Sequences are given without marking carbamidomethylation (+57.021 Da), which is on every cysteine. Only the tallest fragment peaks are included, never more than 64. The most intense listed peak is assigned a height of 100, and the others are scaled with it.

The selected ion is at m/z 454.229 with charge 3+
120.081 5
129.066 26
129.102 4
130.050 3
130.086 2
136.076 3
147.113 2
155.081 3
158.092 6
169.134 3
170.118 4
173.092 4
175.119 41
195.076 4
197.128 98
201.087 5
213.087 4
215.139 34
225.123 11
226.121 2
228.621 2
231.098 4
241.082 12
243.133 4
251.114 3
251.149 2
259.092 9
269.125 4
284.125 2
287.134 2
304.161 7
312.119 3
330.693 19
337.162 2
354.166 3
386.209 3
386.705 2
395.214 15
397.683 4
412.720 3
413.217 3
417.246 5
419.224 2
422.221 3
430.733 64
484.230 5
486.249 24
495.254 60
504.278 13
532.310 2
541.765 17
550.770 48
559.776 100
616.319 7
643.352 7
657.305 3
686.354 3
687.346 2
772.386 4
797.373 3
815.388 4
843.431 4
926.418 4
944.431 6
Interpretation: EIEEAERSLER
Assignment confidence: confident, 99%
PTMs: none
Monoisotopic mass: 1359.6630 Da
Explained intensity: 69%
Bond coverage: 10 of 10
Stretches of unproven order: none
Peak assignments: y1-NH3 (158.092); EA-CO internal (173.092); y1 (175.119); EA internal (201.087); a2 (215.139); b2-H2O (225.123); EE-CO internal (231.098); EE-H2O internal (241.082); b2 (243.133); EE internal (259.092); y2-NH3 (287.134); y2 (304.161); y5(2+) (330.693); b3-H2O (354.166); y6-H2O(2+) (386.209); y6-NH3(2+) (386.705); y6(2+) (395.214); y3 (417.246); y7-NH3(2+) (422.221); y7(2+) (430.733); y8-H2O(2+) (486.249); y8(2+) (495.254); y4 (504.278); y9-H2O(2+) (550.770); y9(2+) (559.776); y10(2+) (616.319); y5-NH3 (643.352); y7-NH3 (843.431); b8-H2O (926.418); b8 (944.431)

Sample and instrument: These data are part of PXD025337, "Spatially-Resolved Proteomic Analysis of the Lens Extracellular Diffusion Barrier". Sample: Bos taurus. The study characterises proteins that may form the extracellular diffusion barrier in the bovine lens. Three regions of the lens cortex, defined by dye penetration, were isolated by laser capture microdissection. Soluble and insoluble protein fractions from each region were compared by quantitative proteomics. Laser capture microdissection of three cortical regions; soluble and insoluble fractions prepared; reduction, alkylation, Lys-C/trypsin digestion; LC-MS/MS on Q Exactive Plus. Sample conditions: material: lens cortex (laser capture microdissected). The digest was prepared with trypsin. For these measurements the instrument was Q Exactive Plus and fragmentation was done by HCD.